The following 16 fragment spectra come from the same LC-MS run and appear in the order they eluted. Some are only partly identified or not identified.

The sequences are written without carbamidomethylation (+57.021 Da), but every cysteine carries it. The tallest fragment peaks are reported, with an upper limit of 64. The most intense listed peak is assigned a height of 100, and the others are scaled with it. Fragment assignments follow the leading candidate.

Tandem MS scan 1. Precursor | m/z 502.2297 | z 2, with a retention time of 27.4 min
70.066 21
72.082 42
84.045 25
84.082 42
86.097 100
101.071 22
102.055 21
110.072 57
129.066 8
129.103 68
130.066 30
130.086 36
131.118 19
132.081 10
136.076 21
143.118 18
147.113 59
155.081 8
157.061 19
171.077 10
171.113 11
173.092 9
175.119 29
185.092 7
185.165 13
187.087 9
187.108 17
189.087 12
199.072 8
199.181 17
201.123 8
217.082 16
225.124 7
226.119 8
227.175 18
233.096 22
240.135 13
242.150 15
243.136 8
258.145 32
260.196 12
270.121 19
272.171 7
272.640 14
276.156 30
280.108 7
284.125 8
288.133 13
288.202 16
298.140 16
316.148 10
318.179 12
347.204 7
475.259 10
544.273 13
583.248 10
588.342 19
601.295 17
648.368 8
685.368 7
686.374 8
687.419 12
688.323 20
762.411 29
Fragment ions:
y1 147.113
y3 318.179
y5 544.273
y5^2 272.640
y6 601.295
y7 688.323
y1-18 129.103
y1-17 130.086
a1 102.055
a2 288.133
imm. P 70.066
imm. E-18 84.045
imm. K-17 84.082
Sequences that fit:
1. EWSGPEGNK (prob. 85%)
Calculated mass: 1002.4407 Da | Error: +4.2 ppm | Species: Caenorhabditis elegans | Stretches of unproven order: E1-W2, P5-E6, G7-N8

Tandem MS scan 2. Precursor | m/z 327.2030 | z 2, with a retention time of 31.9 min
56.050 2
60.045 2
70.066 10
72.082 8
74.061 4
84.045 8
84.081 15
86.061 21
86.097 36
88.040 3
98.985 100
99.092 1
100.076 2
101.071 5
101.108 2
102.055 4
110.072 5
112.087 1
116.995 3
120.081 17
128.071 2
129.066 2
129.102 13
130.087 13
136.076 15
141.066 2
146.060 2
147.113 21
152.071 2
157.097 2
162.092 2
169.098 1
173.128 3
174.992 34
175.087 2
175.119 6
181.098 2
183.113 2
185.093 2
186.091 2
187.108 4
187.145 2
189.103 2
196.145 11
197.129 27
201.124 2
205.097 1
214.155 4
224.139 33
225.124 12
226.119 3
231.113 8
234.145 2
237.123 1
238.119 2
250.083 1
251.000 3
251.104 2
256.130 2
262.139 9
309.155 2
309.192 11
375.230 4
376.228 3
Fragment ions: -
Sequences that fit: no reliable match

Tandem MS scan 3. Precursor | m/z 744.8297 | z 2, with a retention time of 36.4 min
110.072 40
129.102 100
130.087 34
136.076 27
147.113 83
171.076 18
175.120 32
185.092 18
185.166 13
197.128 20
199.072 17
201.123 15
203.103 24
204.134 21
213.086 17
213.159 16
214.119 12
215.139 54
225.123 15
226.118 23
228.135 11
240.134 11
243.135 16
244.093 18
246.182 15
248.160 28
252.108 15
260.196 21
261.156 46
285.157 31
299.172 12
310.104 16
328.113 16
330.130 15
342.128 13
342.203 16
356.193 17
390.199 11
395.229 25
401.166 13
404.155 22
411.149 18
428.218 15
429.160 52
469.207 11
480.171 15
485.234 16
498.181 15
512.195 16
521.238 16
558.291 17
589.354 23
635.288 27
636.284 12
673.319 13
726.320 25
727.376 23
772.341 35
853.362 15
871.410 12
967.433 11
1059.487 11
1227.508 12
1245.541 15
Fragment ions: -
Sequences that fit: no reliable match

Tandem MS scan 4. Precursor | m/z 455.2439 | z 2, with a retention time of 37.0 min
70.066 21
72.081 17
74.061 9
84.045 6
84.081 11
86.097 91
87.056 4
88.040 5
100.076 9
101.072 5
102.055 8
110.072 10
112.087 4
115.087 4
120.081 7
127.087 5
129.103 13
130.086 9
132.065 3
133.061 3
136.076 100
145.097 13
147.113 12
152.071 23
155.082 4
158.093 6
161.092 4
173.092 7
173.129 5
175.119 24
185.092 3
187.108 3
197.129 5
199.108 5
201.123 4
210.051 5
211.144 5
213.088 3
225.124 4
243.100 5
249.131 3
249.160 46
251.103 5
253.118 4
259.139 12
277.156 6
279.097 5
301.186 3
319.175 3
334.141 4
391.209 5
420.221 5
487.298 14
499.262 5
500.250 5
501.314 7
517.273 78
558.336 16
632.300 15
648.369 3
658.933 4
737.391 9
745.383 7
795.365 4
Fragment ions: -
Sequences that fit: no confident match
Part of the spectrum fits: LYDPTSGR (2+, m/z 454.73): y1 175.119, b2 277.156, y3 319.175, y4 420.221, y5 517.273, y6 632.300, y7 795.365

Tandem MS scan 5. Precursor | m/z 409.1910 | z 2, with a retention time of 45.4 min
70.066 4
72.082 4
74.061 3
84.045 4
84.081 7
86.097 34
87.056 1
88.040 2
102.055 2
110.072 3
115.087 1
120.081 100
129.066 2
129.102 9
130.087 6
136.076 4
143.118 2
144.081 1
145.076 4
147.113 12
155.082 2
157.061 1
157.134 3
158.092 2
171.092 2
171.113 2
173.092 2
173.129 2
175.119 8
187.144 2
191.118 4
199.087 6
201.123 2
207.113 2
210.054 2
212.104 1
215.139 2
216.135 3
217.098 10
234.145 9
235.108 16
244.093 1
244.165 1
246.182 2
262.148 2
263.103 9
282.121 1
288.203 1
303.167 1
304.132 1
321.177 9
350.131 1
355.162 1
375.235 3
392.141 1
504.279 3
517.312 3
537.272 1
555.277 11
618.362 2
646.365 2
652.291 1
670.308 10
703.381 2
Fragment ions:
y1 147.113
y2 234.145
y3 321.177
y5 555.277
y6 670.308
b2 263.103
y1-18 129.102
y1-17 130.087
y2-18 216.135
y3-18 303.167
y5-18 537.272
y6-18 652.291
a2 235.108
imm. K-17 84.081
imm. D 88.040
imm. F 120.081
Sequences that fit:
1. FDFSSSK (prob. 75%)

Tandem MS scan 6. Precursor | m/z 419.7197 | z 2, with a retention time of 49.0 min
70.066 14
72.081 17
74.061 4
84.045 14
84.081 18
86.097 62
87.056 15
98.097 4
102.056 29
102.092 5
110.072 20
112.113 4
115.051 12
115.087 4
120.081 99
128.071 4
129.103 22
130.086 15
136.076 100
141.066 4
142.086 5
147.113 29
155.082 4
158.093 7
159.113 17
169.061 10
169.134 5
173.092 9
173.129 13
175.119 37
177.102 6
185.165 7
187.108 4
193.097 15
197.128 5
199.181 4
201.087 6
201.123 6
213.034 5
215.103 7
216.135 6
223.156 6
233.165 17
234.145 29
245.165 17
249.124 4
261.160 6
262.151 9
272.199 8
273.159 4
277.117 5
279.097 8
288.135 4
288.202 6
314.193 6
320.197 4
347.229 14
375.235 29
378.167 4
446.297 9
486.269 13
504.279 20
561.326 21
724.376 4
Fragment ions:
y1 147.113
y2 234.145
y3 347.229
y4 446.297
y5 561.326
b2 115.051
y1-18 129.103
y1-17 130.086
y2-18 216.135
a2 87.056
int(YDV) 378.167
imm. V 72.081
imm. K-17 84.081
imm. L/I 86.097
imm. Y 136.076
Sequences that fit:
1. GGYDVLSK (prob. 95%)
Calculated mass: 837.4232 Da | Error: +1.9 ppm | Species: Caenorhabditis elegans | Stretches of unproven order: none

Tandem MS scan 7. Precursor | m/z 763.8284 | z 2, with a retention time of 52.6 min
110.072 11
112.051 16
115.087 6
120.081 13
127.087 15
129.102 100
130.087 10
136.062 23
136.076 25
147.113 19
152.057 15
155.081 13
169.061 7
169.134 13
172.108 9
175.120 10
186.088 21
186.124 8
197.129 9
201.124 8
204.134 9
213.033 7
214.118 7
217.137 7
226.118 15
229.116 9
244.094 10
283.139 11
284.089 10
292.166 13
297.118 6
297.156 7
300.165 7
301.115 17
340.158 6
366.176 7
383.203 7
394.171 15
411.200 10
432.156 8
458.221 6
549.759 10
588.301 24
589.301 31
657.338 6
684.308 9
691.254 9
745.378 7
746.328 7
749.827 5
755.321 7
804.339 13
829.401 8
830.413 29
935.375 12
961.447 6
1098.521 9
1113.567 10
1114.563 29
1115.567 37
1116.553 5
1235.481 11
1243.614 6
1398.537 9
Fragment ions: -
Sequences that fit: unknown

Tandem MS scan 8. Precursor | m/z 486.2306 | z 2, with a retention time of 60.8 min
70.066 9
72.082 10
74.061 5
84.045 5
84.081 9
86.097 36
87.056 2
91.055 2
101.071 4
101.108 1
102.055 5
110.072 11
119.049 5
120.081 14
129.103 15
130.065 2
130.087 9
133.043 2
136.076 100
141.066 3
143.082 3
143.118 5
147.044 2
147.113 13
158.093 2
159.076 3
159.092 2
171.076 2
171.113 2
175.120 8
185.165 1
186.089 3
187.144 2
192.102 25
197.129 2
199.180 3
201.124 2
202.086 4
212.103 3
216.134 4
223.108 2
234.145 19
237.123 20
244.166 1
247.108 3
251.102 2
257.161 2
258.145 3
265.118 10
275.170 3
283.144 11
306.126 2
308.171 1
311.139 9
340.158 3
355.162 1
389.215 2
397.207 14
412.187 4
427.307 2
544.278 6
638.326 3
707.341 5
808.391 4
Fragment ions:
y1 147.113
y2 234.145
y3 397.207
y4 544.278
y5 707.341
y6 808.391
b2 265.118
y1-18 129.103
y1-17 130.087
y2-18 216.134
b2-18 247.108
a2 237.123
int(YS-28) 223.108
int(YS) 251.102
int(YF-28) 283.144
int(YF) 311.139
int(TYF) 412.187
imm. T 74.061
imm. K-17 84.081
imm. K 101.108
imm. F 120.081
imm. Y 136.076
Sequences that fit:
1. YTYFYSK (prob. 95%)
Calculated mass: 970.4436 Da | Error: +3.1 ppm | Species: Caenorhabditis elegans | Stretches of unproven order: none

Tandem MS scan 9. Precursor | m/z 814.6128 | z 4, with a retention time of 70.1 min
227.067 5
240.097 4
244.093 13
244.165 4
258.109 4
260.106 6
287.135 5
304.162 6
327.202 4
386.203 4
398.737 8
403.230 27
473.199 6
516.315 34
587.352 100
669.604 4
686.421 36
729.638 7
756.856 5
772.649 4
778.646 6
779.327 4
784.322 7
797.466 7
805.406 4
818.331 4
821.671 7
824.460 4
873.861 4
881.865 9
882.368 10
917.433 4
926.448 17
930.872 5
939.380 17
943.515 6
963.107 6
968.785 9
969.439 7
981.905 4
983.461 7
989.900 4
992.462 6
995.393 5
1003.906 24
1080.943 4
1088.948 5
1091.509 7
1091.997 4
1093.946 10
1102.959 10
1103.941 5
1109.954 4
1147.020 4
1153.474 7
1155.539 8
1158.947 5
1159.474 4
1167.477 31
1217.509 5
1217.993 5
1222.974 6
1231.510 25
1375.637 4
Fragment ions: -
Sequences that fit: unassigned

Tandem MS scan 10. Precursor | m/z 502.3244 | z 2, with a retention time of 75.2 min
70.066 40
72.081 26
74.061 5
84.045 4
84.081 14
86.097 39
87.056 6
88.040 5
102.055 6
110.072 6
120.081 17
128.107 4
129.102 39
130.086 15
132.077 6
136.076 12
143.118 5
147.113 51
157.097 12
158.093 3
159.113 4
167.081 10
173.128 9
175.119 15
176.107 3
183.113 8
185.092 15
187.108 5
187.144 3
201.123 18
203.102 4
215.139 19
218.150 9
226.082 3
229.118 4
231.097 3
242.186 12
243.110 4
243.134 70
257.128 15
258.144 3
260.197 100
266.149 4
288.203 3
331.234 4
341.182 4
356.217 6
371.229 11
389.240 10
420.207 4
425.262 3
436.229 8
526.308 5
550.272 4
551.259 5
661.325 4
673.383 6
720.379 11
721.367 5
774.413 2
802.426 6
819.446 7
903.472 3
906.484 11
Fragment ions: -
Sequences that fit: no peptide assigned

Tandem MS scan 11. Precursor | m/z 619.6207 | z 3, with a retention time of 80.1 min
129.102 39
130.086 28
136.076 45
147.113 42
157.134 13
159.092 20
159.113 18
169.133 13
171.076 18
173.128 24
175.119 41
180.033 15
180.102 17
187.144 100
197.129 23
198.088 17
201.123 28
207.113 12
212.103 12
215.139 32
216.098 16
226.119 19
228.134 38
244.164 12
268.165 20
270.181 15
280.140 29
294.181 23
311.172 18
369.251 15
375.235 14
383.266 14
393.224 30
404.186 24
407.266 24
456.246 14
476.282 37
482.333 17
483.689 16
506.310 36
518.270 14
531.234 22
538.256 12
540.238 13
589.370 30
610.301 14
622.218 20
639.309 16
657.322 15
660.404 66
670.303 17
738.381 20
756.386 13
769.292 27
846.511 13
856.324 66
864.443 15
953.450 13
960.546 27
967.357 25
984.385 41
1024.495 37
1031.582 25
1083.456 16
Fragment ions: -
Sequences that fit: unknown

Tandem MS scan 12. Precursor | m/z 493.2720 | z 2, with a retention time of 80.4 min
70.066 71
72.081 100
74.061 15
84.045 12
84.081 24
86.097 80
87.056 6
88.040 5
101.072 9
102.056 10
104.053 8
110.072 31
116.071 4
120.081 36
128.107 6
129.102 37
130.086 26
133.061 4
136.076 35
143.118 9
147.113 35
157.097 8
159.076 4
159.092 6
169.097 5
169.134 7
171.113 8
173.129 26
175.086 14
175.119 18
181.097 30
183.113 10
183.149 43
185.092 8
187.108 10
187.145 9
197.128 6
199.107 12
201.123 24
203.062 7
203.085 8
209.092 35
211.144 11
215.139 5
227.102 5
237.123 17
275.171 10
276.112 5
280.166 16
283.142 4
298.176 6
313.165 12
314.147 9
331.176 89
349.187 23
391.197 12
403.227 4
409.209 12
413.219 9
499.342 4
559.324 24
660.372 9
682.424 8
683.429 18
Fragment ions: -
Sequences that fit: no peptide assigned

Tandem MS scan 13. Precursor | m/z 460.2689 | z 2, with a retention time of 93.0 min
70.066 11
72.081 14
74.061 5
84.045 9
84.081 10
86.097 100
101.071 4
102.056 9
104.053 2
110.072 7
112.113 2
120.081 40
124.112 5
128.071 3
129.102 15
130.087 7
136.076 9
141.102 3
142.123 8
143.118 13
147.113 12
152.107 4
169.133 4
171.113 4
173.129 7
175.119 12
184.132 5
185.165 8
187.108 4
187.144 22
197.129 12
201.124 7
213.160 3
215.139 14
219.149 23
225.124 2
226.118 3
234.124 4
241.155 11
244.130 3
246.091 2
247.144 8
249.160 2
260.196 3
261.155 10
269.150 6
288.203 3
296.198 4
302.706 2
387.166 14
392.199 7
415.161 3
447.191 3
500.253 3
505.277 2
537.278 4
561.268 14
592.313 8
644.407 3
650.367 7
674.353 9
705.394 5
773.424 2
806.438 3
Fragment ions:
y1 147.113
y2 261.155
y3 392.199
y4 505.277
y5 592.313
y6 705.394
y7 806.438
b2 215.139
b7 773.424
y1-18 129.102
y1-17 130.087
y2-17 244.130
b2-18 197.129
a2 187.144
imm. T 74.061
imm. K-17 84.081
imm. L/I 86.097
imm. M 104.053
Sequences that fit:
1. LTLSIMNK (prob. 98%)
Calculated mass: 918.5208 Da | Error: +2.6 ppm | Species: Caenorhabditis elegans | Stretches of unproven order: none

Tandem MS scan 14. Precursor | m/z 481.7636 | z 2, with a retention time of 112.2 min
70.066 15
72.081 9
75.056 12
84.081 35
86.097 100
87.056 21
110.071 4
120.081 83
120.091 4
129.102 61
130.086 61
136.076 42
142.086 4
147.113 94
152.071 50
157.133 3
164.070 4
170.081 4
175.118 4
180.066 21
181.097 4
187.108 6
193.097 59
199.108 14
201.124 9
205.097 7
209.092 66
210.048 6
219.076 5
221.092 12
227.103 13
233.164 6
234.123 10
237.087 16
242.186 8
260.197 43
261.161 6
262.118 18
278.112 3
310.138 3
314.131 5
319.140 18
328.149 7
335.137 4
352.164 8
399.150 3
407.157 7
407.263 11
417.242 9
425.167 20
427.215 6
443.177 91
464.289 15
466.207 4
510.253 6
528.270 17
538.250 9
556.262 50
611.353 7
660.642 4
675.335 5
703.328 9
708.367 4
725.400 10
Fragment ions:
y1 147.113
y2 260.197
y3 407.263
y7^2 417.242
b4 443.177
b5 556.262
b6 703.328
y1-18 129.102
y1-17 130.086
y2-18 242.186
b4-18 425.167
b5-18 538.250
a5 528.270
a6 675.335
int(LF-28) 233.164
int(LF) 261.161
imm. P 70.066
imm. K-17 84.081
imm. L/I 86.097
imm. F 120.081
Sequences that fit:
1. ETDPLFLK (prob. 50%)

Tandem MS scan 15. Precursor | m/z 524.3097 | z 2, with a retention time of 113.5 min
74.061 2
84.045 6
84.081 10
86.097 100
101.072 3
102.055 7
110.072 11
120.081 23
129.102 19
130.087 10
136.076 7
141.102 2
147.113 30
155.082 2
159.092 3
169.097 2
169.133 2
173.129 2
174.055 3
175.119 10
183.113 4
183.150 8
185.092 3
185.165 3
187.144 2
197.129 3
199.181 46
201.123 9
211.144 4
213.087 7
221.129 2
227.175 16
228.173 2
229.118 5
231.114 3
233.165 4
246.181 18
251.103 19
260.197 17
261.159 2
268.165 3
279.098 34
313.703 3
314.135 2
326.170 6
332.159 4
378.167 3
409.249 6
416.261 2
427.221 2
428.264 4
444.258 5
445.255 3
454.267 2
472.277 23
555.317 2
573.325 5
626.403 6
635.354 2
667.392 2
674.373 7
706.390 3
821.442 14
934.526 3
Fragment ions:
y1 147.113
y2 260.197
y4 472.277
y5 573.325
y6 674.373
y7 821.442
y8 934.526
b2 227.175
y1-18 129.102
y1-17 130.087
y4-18 454.267
y5-18 555.317
a2 199.181
int(PD-28) 185.092
int(DL-28) 201.123
int(PD) 213.087
int(DL) 229.118
int(LF-28) 233.165
int(LF) 261.159
int(TPD) 314.135
int(PDL) 326.170
int(TPDL) 427.221
imm. T 74.061
imm. K-17 84.081
imm. L/I 86.097
imm. F 120.081
Sequences that fit:
1. ILFTTPDLK (prob. 99%)
Calculated mass: 1046.6012 Da | Error: +3.5 ppm | Stretches of unproven order: P6-D7

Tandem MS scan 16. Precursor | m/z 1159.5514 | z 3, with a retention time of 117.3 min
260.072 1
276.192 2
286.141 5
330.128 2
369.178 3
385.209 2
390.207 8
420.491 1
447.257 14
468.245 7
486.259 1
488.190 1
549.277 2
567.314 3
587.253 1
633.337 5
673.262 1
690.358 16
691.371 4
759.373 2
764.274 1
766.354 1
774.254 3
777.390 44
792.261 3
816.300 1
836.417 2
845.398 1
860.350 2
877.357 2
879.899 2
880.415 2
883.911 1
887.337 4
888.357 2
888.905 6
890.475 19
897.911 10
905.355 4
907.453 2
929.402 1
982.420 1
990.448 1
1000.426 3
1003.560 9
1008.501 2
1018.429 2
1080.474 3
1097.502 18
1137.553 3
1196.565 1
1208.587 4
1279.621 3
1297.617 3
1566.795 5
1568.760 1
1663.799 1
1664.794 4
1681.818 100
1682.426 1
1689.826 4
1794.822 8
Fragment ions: -
Sequences that fit: not identified

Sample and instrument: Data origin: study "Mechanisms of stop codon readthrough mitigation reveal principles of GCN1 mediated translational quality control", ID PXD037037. Species in the dataset: Caenorhabditis elegans and Homo sapiens. Digestion of the proteins employed trypsin. Measured on Q Exactive HF (HCD).